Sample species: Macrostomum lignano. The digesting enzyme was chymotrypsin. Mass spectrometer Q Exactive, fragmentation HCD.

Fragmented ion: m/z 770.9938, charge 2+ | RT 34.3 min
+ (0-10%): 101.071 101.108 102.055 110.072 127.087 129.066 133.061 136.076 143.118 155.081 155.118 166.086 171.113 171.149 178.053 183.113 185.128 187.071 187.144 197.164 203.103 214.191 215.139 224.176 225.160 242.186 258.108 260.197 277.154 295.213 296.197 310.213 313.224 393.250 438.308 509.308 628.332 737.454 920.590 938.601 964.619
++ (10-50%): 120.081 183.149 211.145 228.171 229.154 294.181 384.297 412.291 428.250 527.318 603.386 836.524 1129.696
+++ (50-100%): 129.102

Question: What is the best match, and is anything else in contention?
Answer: KLAVPTTKVPIVKF [99%]

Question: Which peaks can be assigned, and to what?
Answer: [(412.291, "b4"), (1129.696, "y10"), (603.386, "y5"), (384.297, "a4"), (294.181, "y2"), (120.081, "immonium F"), (527.318, "PTTKV internal"), (428.250, "PTTK internal"), (313.224, "b3"), (310.213, "VPI internal"), (438.308, "KVPI internal"), (938.601, "b9"), (242.186, "b2"), (393.250, "y3"), (224.176, "b2-H2O"), (214.191, "a2"), (295.213, "b3-H2O"), (920.590, "b9-H2O"), (277.154, "y2-NH3"), (166.086, "y1"), (101.108, "a1"), (225.160, "b2-NH3"), (296.197, "b3-NH3")]

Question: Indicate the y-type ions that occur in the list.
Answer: y1, y2, y3, y5 and y10.

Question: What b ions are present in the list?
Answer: b2, b3, b4 and b9.